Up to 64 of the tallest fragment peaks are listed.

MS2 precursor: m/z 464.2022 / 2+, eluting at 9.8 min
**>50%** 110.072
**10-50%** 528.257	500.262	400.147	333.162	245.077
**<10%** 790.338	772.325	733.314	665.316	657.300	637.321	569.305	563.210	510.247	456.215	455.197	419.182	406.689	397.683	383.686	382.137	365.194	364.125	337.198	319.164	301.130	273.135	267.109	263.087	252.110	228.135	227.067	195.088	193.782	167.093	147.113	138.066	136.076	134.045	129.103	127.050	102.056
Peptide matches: {"HGGLYHEN(deam)": "99%"}
Chemical formula: C40H54N12O14 | Calculated mass: 926.3882 Da | Precursor error: +1.7 ppm | Explained intensity: 89% | Taxon: Homo sapiens | Precursor neutral mass: 926.390 Da | Stretches of unproven order: none
Fragment matches: 110.07 -> imm. H; 528.26 -> b5; 333.16 -> b6(2+); 500.26 -> a5; 245.08 -> y2-H2O; 400.15 -> y3; 195.09 -> b2; 790.34 -> y7; 397.68 -> b7(2+); 365.19 -> b4; 665.32 -> b6; 267.11 -> internal HE; 455.20 -> parent-H2O(2+); 102.06 -> imm. E; 637.32 -> a6; 134.05 -> y1; 136.08 -> imm. Y; 337.20 -> a4; 252.11 -> b3; 301.13 -> internal YH; 772.33 -> y7-H2O; 167.09 -> a2; 733.31 -> y6; 563.21 -> y4; 263.09 -> y2; 382.14 -> y3-H2O; 510.25 -> b5-H2O; 273.14 -> internal YH-CO; 228.14 -> internal GGL

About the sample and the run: The sample under study is from Homo sapiens. Fragmentation was done with HCD.